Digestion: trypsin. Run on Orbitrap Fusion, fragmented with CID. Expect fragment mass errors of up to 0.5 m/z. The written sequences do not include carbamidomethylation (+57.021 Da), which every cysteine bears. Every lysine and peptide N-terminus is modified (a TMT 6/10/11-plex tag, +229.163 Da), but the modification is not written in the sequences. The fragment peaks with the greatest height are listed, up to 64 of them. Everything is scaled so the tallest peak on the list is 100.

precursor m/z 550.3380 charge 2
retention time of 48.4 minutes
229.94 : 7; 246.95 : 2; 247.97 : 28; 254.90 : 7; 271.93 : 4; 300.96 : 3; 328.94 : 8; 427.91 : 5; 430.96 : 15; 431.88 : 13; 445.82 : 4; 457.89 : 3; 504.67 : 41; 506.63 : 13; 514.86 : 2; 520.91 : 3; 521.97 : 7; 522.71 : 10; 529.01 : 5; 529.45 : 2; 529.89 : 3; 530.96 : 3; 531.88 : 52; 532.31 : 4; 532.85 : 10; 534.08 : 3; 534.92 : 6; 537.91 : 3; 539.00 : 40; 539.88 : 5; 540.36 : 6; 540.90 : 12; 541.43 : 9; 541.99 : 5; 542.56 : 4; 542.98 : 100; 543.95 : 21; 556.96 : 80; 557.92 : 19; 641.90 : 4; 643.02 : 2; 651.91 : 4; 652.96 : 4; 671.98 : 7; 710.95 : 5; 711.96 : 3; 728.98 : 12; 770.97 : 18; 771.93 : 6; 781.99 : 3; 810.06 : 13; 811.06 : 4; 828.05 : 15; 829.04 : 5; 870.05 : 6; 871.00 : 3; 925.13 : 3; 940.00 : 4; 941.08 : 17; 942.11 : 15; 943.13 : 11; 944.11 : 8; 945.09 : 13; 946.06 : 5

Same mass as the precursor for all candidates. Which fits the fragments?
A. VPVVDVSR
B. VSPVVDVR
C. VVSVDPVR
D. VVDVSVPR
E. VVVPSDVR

VVDVSVPR (D).

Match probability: 98%
Annotated peaks:
y2: 271.93
a1: 300.96
b1: 328.94
b2: 427.91
y4: 457.89
a3: 514.86
prec-H2O 2+: 540.90
b3: 542.98
b3 M+1: 543.95
y5: 556.96
y5 M+1: 557.92
y6: 671.98
b5: 728.98
y7: 770.97
y7 M+1: 771.93
b6-H2O: 810.06
b6-H2O M+1: 811.06
b6: 828.05
b6 M+1: 829.04
b7: 925.13